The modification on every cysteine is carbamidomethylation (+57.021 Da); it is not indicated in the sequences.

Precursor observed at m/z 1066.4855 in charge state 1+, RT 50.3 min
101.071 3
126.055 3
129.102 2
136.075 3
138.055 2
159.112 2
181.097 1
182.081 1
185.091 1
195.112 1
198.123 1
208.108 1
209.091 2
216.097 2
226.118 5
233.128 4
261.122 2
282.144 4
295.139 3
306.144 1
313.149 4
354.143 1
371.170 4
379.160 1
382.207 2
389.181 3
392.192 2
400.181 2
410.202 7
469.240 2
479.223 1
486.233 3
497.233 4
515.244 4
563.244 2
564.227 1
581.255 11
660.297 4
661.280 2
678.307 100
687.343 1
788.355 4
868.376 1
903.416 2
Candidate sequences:
1. YPQPPSQSY [firm]
Molecular formula: C49H67N11O16; Explained intensity: 86%; Bond coverage: 5 of 8; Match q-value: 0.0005; Source protein: Annexin A7 (ANXA7, P20073); Order not shown by the fragments: P5-S8
Explained peaks:
101.071 3 immonium Q
126.055 3 n/a
129.102 2 n/a
136.075 3 immonium Y
138.055 2 n/a
159.112 2 n/a
181.097 1 n/a
182.081 1 y1
185.091 1 int. PS
195.112 1 int. PP
198.123 1 int. PQ-CO
208.108 1 n/a
209.091 2 n/a
216.097 2 int. SQ
226.118 5 int. PQ
233.128 4 a2
261.122 2 b2
282.144 4 int. PPS
295.139 3 int. PSQ-H2O
306.144 1 n/a
313.149 4 int. PSQ
354.143 1 n/a
371.170 4 n/a
379.160 1 y3-H2O
382.207 2 n/a
389.181 3 b3
392.192 2 n/a
400.181 2 int. PSQS
410.202 7 int. QPPS
469.240 2 n/a
479.223 1 n/a
486.233 3 b4
497.233 4 int. PPSQS
515.244 4 n/a
563.244 2 y5-H2O
564.227 1 y5-NH3
581.255 11 y5
660.297 4 y6-H2O
661.280 2 y6-NH3
678.307 100 y6
687.343 1 n/a
788.355 4 y7-H2O
868.376 1 b8-NH3
903.416 2 y8

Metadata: The study looks for mycobacterial peptides presented by HLA molecules on THP-1 macrophages infected with BCG, to find new tuberculosis vaccine antigens. HLA class I (W6/32) peptides were eluted from infected cells under several conditions (live or heat-killed BCG, with or without IFN-gamma plus anti-IL10, harvested at 1 or 7 days). Each sample was split into two HPLC fraction pools. Conditions of this sample: organism: Homo sapiens infected with Mycobacterium bovis BCG; strain: THP-1; material: macrophage-like cells (PMA-differentiated); treatment: infection with BCG-GFP; extract: HLA class I-bound peptides (W6/32 immunoprecipitation); fraction: pooled even HPLC fractions. There was no protease digestion in this experiment. Acquired on Orbitrap Fusion Lumos.